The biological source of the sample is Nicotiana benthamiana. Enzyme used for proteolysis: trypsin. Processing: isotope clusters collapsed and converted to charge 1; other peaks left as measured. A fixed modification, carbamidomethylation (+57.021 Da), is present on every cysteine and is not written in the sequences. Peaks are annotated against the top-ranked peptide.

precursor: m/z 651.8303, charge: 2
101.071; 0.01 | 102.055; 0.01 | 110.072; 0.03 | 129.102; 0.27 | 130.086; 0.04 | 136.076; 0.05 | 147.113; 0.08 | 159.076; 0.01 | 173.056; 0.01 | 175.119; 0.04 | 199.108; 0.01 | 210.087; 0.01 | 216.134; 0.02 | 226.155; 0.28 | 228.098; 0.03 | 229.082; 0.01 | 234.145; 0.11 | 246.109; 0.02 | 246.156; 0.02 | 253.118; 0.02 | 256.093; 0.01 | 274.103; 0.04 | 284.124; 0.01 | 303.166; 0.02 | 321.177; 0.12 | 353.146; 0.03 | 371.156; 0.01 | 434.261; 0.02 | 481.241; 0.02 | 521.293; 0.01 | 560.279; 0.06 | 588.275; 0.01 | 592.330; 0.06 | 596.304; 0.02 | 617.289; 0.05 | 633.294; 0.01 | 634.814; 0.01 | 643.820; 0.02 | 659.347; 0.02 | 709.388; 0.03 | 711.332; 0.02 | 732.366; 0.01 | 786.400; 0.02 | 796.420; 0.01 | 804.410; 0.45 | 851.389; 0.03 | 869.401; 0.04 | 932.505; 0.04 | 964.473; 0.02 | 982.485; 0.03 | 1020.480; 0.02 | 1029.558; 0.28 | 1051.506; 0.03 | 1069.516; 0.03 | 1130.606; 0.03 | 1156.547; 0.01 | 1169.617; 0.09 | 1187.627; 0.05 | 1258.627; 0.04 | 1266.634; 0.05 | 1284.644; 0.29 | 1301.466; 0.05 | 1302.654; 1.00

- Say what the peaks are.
  147.113 -> y1, 234.145 -> y2, 321.177 -> y3, 434.261 -> y4, 521.293 -> y5, 592.330 -> y6, 804.410 -> y8, 932.505 -> y9, 1029.558 -> y10, 1130.606 -> y11, 1187.627 -> y12, 173.056 -> b2, 274.103 -> b3, 371.156 -> b4, 596.304 -> b6, 711.332 -> b7, 869.401 -> b9, 982.485 -> b10, 1069.516 -> b11, 1156.547 -> b12, 129.102 -> y1-H2O, 130.086 -> y1-NH3, 216.134 -> y2-H2O, 303.166 -> y3-H2O, 786.400 -> y8-H2O, 1169.617 -> y12-H2O, 256.093 -> b3-H2O, 353.146 -> b4-H2O, 481.241 -> b5-H2O, 851.389 -> b9-H2O, 964.473 -> b10-H2O, 1051.506 -> b11-H2O, 246.109 -> a3, 1302.654 -> p, 159.076 -> internal GT, 199.108 -> internal TP, 226.155 -> internal PK, 284.124 -> internal PDA

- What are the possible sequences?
  N[+0.9840]GTPKPDASISSK [secure]

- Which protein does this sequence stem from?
  Clustered mitochondria protein isoform X1 (LOC104238675, A0A1U7XKJ6, Nicotiana sylvestris), residues 1120 to 1132; number of other genes with the same peptide: 2.

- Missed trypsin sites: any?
  No missed sites.

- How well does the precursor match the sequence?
  Error in ppm: -0.2 (calculated m/z 651.8304).

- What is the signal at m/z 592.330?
  The m/z 592.330 peak is y6, meaning the last 6 residues (ASISSK), charge 1+.